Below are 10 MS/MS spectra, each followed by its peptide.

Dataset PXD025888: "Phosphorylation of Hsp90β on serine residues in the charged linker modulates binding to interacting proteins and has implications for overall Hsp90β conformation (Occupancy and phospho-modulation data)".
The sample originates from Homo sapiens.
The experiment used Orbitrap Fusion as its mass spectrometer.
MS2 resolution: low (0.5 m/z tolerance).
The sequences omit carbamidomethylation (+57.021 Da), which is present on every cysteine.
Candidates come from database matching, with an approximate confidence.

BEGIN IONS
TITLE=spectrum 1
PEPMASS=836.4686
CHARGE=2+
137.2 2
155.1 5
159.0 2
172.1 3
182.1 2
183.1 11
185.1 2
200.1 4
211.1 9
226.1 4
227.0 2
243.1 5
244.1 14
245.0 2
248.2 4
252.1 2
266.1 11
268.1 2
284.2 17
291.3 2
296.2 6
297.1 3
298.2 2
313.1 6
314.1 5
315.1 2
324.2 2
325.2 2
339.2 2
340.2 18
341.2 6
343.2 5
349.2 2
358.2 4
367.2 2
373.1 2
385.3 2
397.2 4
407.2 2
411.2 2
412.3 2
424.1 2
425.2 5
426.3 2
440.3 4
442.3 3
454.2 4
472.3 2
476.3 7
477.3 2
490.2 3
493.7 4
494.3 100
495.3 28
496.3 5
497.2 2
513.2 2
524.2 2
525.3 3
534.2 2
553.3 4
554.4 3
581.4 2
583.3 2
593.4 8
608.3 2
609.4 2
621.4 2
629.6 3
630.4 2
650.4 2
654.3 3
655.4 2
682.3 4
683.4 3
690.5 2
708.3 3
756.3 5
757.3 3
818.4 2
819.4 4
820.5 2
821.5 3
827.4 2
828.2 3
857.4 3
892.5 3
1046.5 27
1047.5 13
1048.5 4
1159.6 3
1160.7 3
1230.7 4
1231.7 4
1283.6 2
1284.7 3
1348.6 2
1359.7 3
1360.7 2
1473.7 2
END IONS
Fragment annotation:
m/z 155.1: y1
m/z 172.1: a2
m/z 182.1: b2-H2O
m/z 183.1: b2-NH3
m/z 200.1: b2
m/z 291.3: y2
m/z 296.2: b3-NH3
m/z 313.1: b3
m/z 424.1: b4-H2O
m/z 425.2: b4-NH3
m/z 442.3: b4
m/z 513.2: b5
m/z 534.2: y5
m/z 608.3: b6-H2O
m/z 621.4: y6
m/z 708.3: y7
m/z 821.5: y8
m/z 1046.5: y10
m/z 1047.5: y10 isotope
m/z 1159.6: y11
m/z 1160.7: y11 isotope
m/z 1230.7: y12
m/z 1359.7: y13
m/z 1360.7: y13 isotope
Rank 1: QALEALPQLSSGADK[+8.0142]K[+8.0142]
Confidence in the match: very strong
Could also be: nothing close

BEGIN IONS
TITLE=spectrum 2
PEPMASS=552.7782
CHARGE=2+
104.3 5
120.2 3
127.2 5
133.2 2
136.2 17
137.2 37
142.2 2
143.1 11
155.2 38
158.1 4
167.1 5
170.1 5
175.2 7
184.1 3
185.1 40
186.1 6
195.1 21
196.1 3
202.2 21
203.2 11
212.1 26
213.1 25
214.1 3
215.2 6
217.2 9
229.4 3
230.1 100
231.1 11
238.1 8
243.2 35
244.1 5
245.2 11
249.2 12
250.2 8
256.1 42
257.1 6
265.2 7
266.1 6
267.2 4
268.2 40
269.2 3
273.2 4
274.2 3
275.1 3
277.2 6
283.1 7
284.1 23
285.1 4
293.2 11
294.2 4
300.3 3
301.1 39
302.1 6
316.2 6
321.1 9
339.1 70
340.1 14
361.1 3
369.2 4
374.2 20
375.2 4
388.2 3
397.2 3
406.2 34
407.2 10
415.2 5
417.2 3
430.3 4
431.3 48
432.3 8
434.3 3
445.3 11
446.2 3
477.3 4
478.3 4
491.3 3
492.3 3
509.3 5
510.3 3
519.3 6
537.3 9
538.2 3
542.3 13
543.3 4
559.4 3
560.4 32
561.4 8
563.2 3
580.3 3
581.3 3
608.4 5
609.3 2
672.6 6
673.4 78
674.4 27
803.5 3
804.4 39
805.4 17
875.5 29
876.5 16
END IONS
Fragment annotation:
m/z 136.2: immonium Y
m/z 137.2: y1-H2O
m/z 155.2: y1
m/z 202.2: a2
m/z 212.1: b2-H2O
m/z 230.1: b2
m/z 268.2: y2
m/z 273.2: a3
m/z 283.1: b3-H2O
m/z 284.1: b3-NH3
m/z 301.1: b3
m/z 415.2: b4-NH3
m/z 431.3: y3
m/z 432.3: y3 isotope
m/z 542.3: y4-H2O
m/z 560.4: y4
m/z 561.4: y4 isotope
m/z 673.4: y5
m/z 804.4: y6
m/z 805.4: y6 isotope
m/z 875.5: y7
m/z 876.5: y7 isotope
Rank 1: DNAMLEYLK[+8.0142]
Confidence in the match: very strong
Could also be: nothing close

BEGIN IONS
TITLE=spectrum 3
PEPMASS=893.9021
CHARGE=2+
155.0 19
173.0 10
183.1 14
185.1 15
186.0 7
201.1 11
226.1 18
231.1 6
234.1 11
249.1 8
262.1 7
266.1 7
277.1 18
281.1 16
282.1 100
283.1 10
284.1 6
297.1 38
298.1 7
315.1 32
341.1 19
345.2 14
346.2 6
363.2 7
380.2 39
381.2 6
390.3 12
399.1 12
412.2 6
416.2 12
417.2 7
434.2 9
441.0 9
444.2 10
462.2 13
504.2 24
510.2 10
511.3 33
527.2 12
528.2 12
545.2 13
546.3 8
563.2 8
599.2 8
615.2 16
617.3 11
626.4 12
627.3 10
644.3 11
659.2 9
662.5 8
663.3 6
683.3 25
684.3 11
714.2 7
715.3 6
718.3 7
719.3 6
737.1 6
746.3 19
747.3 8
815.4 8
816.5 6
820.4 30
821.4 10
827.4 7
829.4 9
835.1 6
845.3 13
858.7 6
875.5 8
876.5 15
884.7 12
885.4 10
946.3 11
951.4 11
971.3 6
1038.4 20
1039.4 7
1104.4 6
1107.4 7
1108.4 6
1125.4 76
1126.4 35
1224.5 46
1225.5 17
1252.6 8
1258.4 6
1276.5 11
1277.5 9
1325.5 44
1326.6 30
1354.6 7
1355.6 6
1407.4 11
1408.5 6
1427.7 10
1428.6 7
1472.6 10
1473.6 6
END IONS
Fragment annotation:
m/z 155.0: y1
m/z 173.0: a2
m/z 183.1: b2-H2O
m/z 201.1: b2
m/z 266.1: y2-NH3
m/z 297.1: b3-H2O
m/z 315.1: b3
m/z 363.2: y3-NH3
m/z 380.2: y3
m/z 381.2: y3 isotope
m/z 434.2: a4
m/z 444.2: b4-H2O
m/z 462.2: b4
m/z 511.3: y4
m/z 545.2: b5-H2O
m/z 563.2: b5
m/z 626.4: y5
m/z 644.3: b6-H2O
m/z 683.3: y6
m/z 684.3: y6 isotope
m/z 820.4: y7
m/z 821.4: y7 isotope
m/z 829.4: y15++
m/z 884.7: parent-H2O++
m/z 951.4: y8
m/z 1038.4: y9
m/z 1039.4: y9 isotope
m/z 1104.4: b10
m/z 1107.4: y10-H2O
m/z 1125.4: y10
m/z 1126.4: y10 isotope
m/z 1224.5: y11
m/z 1225.5: y11 isotope
m/z 1258.4: b12-H2O
m/z 1276.5: b12
m/z 1277.5: b12 isotope
m/z 1325.5: y12
m/z 1326.6: y12 isotope
m/z 1407.4: b13
m/z 1408.5: b13 isotope
m/z 1472.6: y13
m/z 1473.6: y13 isotope
Rank 1: EANFTVSSMHGDMPQK[+8.0142]
Confidence in the match: very strong
Could also be: nothing close

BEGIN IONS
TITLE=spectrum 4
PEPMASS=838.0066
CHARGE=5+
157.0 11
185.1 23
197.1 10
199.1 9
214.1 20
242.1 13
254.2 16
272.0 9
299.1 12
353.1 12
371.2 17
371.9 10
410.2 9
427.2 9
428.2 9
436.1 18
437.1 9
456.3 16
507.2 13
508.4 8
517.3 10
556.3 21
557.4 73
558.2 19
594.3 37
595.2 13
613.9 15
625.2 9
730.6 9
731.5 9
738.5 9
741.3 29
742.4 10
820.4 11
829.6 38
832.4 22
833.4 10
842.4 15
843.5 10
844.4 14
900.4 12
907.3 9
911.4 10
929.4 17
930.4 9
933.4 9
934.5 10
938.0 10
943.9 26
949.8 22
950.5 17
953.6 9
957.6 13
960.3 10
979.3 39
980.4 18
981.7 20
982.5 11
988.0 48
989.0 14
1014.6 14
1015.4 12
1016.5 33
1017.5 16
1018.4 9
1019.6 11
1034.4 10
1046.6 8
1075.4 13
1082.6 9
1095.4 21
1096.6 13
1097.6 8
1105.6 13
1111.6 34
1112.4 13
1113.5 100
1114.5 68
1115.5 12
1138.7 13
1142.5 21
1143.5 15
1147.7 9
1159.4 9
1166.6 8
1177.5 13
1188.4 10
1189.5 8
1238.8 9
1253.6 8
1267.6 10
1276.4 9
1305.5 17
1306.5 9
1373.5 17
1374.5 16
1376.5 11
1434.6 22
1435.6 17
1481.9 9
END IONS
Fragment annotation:
m/z 185.1: y1
m/z 299.1: y2
m/z 371.2: y6++
m/z 436.1: y3
m/z 456.3: b4
m/z 507.2: y4
m/z 557.4: y10++
m/z 594.3: y5
m/z 595.2: y5 isotope
m/z 613.9: y11++
m/z 741.3: y6
m/z 742.4: y6 isotope
m/z 842.4: y7
m/z 843.5: y7 isotope
m/z 911.4: y8-H2O
m/z 929.4: y8
m/z 930.4: y8 isotope
m/z 1014.6: b16++
m/z 1016.5: y9
m/z 1017.5: y9 isotope
m/z 1082.6: b17++
m/z 1095.4: b9
m/z 1096.6: b9 isotope
m/z 1113.5: y10
m/z 1114.5: y10 isotope
m/z 1267.6: b21++
m/z 1373.5: b11
m/z 1374.5: b11 isotope
Rank 1: K[+8.0142]YGVFFDDDYDYLQHLK[+8.0142]EPSGPSELIPSSTFSAHNR[+10.0083]
Confidence in the match: very strong
Could also be: nothing close

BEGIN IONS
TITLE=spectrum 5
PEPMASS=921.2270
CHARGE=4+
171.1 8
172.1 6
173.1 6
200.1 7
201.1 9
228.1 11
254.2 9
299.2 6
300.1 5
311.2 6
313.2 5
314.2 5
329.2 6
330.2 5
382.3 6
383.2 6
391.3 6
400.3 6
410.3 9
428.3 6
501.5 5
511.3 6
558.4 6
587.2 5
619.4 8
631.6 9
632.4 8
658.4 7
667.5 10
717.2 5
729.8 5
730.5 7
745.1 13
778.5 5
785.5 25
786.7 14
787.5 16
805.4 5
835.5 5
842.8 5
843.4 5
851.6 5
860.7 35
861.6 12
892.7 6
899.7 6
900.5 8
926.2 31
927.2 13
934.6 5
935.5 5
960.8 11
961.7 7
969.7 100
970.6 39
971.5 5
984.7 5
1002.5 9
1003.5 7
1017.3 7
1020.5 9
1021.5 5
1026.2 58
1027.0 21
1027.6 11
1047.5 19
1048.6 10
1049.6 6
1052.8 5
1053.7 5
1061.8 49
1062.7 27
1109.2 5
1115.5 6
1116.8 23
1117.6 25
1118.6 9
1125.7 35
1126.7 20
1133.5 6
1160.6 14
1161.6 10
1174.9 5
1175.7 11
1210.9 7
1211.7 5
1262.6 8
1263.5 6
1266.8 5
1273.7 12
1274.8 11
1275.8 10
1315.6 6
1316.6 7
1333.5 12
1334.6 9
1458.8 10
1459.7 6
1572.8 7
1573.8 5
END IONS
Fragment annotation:
m/z 171.1: b2
m/z 200.1: a3
m/z 228.1: b3
m/z 254.2: y2
m/z 311.2: b4-H2O
m/z 329.2: b4
m/z 391.3: y3
m/z 400.3: a5
m/z 428.3: b5
m/z 619.4: y5
m/z 658.4: b7-H2O
m/z 667.5: b13++
m/z 785.5: y6
m/z 786.7: y6 isotope
m/z 805.4: b8
m/z 860.7: y14++
m/z 900.5: y7
m/z 926.2: y15++
m/z 969.7: y16++
m/z 1002.5: b10-H2O
m/z 1020.5: b10
m/z 1021.5: b10 isotope
m/z 1026.2: y17++
m/z 1047.5: y8
m/z 1048.6: y8 isotope
m/z 1061.8: y18++
m/z 1115.5: b11-H2O
m/z 1116.8: y19-H2O++
m/z 1125.7: y19++
m/z 1133.5: b11
m/z 1160.6: y9
m/z 1161.6: y9 isotope
m/z 1262.6: b12
m/z 1263.5: b12 isotope
m/z 1273.7: y10
m/z 1274.8: y10 isotope
m/z 1315.6: b13-H2O
m/z 1316.6: b13-NH3
m/z 1333.5: b13
m/z 1334.6: b13 isotope
m/z 1458.8: y12
m/z 1459.7: y12 isotope
m/z 1572.8: y13
m/z 1573.8: y13 isotope
Rank 1: GIGTVTFEQSIEAVQAISMFNGQLLFDR[+10.0083]PMHVK[+8.0142]
Confidence in the match: very strong
Could also be: nothing close

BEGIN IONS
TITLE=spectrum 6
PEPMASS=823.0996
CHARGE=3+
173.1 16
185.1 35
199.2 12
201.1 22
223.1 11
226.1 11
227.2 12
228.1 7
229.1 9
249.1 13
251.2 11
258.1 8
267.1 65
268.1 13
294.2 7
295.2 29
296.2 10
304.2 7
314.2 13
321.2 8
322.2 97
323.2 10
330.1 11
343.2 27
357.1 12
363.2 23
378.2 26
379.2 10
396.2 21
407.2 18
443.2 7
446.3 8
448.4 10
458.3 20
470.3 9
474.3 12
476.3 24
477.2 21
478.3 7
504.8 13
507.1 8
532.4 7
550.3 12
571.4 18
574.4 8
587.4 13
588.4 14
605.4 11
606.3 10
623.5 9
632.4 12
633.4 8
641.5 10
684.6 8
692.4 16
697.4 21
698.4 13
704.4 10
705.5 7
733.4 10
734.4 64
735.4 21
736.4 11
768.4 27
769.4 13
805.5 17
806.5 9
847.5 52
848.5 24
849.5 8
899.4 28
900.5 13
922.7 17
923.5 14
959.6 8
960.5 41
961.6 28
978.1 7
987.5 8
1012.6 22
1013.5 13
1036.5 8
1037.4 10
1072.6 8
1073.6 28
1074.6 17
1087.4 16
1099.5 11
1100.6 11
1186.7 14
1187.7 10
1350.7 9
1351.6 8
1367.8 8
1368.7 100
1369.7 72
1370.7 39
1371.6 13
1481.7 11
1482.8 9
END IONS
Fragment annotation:
m/z 185.1: y1
m/z 295.2: a3
m/z 343.2: y3
m/z 458.3: y4
m/z 571.4: y5
m/z 632.4: b13-H2O++
m/z 641.5: b13++
m/z 734.4: y6
m/z 735.4: y6 isotope
m/z 847.5: y7
m/z 848.5: y7 isotope
m/z 960.5: y8
m/z 961.6: y8 isotope
m/z 1036.5: b10
m/z 1073.6: y9
m/z 1074.6: y9 isotope
m/z 1186.7: y10
m/z 1187.7: y10 isotope
Rank 1: ADK[+8.0142]DQANDGLSSALLILYLDSAR[+10.0083]
Confidence in the match: very strong
Could also be: nothing close

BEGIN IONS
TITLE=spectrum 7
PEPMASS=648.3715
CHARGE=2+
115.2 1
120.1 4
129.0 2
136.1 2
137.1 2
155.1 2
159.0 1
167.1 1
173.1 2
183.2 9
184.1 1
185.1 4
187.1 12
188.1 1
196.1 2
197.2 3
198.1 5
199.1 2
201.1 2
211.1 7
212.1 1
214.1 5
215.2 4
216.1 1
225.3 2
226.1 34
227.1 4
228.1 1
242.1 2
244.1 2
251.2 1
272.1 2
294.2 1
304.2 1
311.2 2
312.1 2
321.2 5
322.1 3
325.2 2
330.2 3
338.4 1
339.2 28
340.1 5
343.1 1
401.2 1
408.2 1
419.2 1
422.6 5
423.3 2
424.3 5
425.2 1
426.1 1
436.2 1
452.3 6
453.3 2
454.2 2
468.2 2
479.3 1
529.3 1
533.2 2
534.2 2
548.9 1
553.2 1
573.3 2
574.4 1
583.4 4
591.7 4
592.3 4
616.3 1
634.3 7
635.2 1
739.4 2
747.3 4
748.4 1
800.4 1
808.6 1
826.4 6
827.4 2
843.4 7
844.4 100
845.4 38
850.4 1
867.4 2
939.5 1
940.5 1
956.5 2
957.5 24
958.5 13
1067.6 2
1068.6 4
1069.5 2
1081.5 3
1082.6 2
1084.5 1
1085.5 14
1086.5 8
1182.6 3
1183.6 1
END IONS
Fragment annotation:
m/z 120.1: immonium F
m/z 183.2: a2
m/z 185.1: y1
m/z 211.1: b2
m/z 311.2: a3
m/z 321.2: b3-H2O
m/z 339.2: b3
m/z 424.3: a4
m/z 452.3: b4
m/z 453.3: b4 isotope
m/z 591.7: y10++
m/z 634.3: y5
m/z 635.2: y5 isotope
m/z 747.3: y6
m/z 748.4: y6 isotope
m/z 826.4: y7-H2O
m/z 844.4: y7
m/z 845.4: y7 isotope
m/z 957.5: y8
m/z 958.5: y8 isotope
m/z 1068.6: y9-NH3
m/z 1069.5: y9-NH3 isotope
m/z 1085.5: y9
m/z 1086.5: y9 isotope
m/z 1182.6: y10
m/z 1183.6: y10 isotope
Rank 1: LPQLPITNFSR[+10.0083]
Confidence in the match: very strong
Could also be: nothing close

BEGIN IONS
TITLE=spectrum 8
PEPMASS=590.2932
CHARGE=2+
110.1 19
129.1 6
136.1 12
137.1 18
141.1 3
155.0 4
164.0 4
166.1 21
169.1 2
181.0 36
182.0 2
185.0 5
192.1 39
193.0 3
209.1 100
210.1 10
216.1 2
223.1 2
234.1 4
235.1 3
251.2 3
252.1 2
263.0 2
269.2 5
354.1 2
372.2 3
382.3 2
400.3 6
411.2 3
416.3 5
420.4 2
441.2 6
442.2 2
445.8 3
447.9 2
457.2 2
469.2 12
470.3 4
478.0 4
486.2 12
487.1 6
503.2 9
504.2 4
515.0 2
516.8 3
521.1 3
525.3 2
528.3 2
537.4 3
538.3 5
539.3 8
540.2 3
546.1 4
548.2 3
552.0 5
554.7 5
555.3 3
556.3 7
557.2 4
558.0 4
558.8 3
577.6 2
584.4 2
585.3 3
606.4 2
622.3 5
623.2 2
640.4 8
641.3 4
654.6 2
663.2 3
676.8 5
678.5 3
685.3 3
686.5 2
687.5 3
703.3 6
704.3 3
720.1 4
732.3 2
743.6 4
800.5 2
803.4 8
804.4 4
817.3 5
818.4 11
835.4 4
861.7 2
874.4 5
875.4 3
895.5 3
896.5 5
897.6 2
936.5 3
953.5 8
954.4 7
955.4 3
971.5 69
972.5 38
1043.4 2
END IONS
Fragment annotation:
m/z 110.1: immonium H
m/z 136.1: immonium Y
m/z 137.1: y1-H2O
m/z 181.0: a2
m/z 209.1: b2
m/z 251.2: y2-H2O
m/z 269.2: y2
m/z 416.3: y3
m/z 486.2: y8++ or y4-NH3
m/z 503.2: y4
m/z 504.2: y4 isotope
m/z 640.4: y5
m/z 641.3: y5 isotope
m/z 803.4: y6
m/z 804.4: y6 isotope
m/z 874.4: y7
m/z 875.4: y7 isotope
m/z 953.5: y8-H2O
m/z 971.5: y8
m/z 972.5: y8 isotope
Rank 1: AHPAYHSFNK[+8.0142]
Confidence in the match: very strong
Could also be: nothing close

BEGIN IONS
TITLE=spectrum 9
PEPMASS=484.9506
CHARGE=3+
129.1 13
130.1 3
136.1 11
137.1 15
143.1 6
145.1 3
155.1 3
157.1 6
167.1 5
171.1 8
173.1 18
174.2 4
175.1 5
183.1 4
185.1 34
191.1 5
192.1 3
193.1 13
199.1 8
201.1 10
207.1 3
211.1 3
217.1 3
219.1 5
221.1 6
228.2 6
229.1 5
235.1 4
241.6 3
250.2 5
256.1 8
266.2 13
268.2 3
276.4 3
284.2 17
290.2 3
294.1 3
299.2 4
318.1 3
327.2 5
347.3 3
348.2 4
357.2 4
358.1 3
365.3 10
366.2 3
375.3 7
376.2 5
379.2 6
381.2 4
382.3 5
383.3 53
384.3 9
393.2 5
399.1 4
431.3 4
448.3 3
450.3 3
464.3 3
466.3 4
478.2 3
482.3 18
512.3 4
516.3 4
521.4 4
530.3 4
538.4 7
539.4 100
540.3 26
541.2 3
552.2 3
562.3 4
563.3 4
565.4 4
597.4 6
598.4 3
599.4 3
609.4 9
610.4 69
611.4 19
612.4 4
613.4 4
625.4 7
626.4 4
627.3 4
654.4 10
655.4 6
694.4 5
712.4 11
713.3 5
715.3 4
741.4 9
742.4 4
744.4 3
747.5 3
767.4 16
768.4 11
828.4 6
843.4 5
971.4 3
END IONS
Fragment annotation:
m/z 185.1: y1
m/z 250.2: b2
m/z 266.2: y2-H2O
m/z 284.2: y2
m/z 365.3: y3-H2O
m/z 379.2: b3
m/z 383.3: y3
m/z 384.3: y3 isotope
m/z 478.2: b4
m/z 482.3: y4
m/z 521.4: y5-H2O
m/z 539.4: y5
m/z 540.3: y5 isotope
m/z 610.4: y6
m/z 611.4: y6 isotope
m/z 625.4: b5
m/z 626.4: b5 isotope
m/z 712.4: b6
m/z 713.3: b6 isotope
m/z 741.4: y7
m/z 742.4: y7 isotope
m/z 828.4: y8
m/z 843.4: b7
m/z 971.4: b9
Rank 1: LK[+8.0142]EVFSMAGVVVR[+10.0083]
Confidence in the match: very strong
Could also be: nothing close

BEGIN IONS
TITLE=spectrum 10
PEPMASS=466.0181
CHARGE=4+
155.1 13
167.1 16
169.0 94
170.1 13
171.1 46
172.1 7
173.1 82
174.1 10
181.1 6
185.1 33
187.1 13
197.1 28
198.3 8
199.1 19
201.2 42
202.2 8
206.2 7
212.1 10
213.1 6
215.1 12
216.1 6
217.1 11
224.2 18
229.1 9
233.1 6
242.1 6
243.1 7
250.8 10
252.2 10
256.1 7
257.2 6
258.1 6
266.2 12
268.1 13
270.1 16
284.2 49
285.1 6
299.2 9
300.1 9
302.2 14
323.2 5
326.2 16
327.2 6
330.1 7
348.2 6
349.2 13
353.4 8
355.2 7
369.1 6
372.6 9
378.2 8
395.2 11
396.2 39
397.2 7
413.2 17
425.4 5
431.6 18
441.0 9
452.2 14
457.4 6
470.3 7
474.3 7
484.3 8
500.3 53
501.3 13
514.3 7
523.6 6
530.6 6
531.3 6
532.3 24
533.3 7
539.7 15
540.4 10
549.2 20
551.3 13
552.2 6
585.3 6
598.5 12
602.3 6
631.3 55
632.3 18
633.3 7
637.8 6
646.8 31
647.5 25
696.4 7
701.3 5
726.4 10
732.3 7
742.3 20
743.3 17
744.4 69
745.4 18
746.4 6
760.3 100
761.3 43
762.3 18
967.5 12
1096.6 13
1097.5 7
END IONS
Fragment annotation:
m/z 155.1: y1
m/z 173.1: a2
m/z 201.2: b2
m/z 212.1: y2
m/z 284.2: b3-H2O
m/z 299.2: y3
m/z 302.2: b3
m/z 378.2: y4-H2O
m/z 396.2: y4
m/z 397.2: y4 isotope
m/z 441.0: y8++
m/z 452.2: b5-H2O
m/z 470.3: b5
m/z 484.3: y9++
m/z 514.3: y5-H2O
m/z 532.3: y5
m/z 533.3: y5 isotope
m/z 551.3: b6-H2O
m/z 552.2: b6-H2O isotope
m/z 598.5: y11++
m/z 646.8: y12++
m/z 696.4: y13++
m/z 744.4: y7
m/z 745.4: y7 isotope
m/z 967.5: y9
m/z 1096.6: y10
m/z 1097.5: y10 isotope
Rank 1: SLTPAVPVESK[+8.0142]PDK[+8.0142]PSGK[+8.0142]
Confidence in the match: very strong
Could also be: nothing close